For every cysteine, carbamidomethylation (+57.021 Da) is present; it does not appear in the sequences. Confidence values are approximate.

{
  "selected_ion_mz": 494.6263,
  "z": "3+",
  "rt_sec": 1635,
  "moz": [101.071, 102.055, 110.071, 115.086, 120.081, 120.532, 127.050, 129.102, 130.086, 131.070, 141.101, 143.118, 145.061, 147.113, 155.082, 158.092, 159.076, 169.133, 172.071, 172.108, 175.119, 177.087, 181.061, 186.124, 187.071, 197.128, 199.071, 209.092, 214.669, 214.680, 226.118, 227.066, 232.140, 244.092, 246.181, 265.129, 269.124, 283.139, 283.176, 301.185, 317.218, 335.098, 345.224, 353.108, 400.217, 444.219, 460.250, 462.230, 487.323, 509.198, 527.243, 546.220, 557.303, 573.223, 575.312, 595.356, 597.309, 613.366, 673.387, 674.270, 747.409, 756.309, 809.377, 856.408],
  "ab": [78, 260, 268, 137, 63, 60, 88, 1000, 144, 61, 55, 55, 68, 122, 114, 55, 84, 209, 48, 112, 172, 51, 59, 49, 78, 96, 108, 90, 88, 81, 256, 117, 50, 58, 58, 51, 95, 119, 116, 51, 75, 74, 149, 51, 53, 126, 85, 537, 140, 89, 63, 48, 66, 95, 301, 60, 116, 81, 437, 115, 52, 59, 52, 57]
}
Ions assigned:
147.113	y1 +K
246.181	y2 +V
317.218	y3 +A
487.323	y5 +GL
673.387	y7 +GE
129.102	b2++ +KK
613.366	b5 +VEQ
130.086	y1-NH3
595.356	b5-H2O
244.092	int GEG
101.071	imm(Q)
102.055	imm(E)
Proposed sequence: KKVEQPVGEGLAVK, probability 0.99
Modifications: none | Chemical formula: C66H116N18O20 | Calculated monoisotopic mass: 1480.8613 Da | Mass error: -2.9 ppm | Bonds covered: 7 of 13 | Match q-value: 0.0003 | Protein: Lysine-rich nucleolar protein 1 (Knop1, Q9Z2Q2) | Organism: Mus musculus | Measured neutral mass: 1480.857 Da | Stretches of unproven order: V3-Q5, P6-V7, G8-E9, G10-L11

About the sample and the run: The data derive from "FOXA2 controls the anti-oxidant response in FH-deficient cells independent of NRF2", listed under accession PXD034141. Derived from Mus musculus. Experimental condition: strain: Fh1-/- clone 1 cell line; material: cells; genotype: Fh1 knockout; time: 48 hours culture; extract: RIME immunoprecipitation, on-bead tryptic digest. The protease used was trypsin. Instrument: Q Exactive HF, HCD.